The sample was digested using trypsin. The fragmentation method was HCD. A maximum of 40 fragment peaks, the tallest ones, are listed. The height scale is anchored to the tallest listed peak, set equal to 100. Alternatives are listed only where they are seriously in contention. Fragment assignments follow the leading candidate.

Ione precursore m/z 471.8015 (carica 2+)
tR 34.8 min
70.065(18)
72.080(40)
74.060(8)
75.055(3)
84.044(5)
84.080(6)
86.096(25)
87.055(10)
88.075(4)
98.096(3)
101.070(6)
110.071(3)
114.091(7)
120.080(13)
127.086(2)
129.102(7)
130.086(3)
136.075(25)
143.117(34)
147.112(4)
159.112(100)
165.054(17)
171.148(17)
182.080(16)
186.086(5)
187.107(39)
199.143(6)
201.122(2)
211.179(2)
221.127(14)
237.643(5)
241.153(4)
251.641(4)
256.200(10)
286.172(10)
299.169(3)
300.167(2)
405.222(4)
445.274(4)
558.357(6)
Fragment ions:
m/z 147.112: y1
m/z 445.274: y4
m/z 558.357: y5
m/z 187.107: b2
m/z 286.172: b3
m/z 129.102: y1-H2O
m/z 130.086: y1-NH3
m/z 159.112: a2
m/z 171.148: internal-VV-CO
m/z 186.086: internal-AN
m/z 199.143: internal-VV
m/z 299.169: internal-LAN
m/z 72.080: immonium V
m/z 84.080: immonium K-NH3
m/z 86.096: immonium L/I
m/z 87.055: immonium N
Best candidate: SVVVLANIK (98%)
Molecular formula: C43H79N11O12
Precursor neutral mass: 941.588 Da
Residues whose order the peaks leave open: S1-V2, A6-I8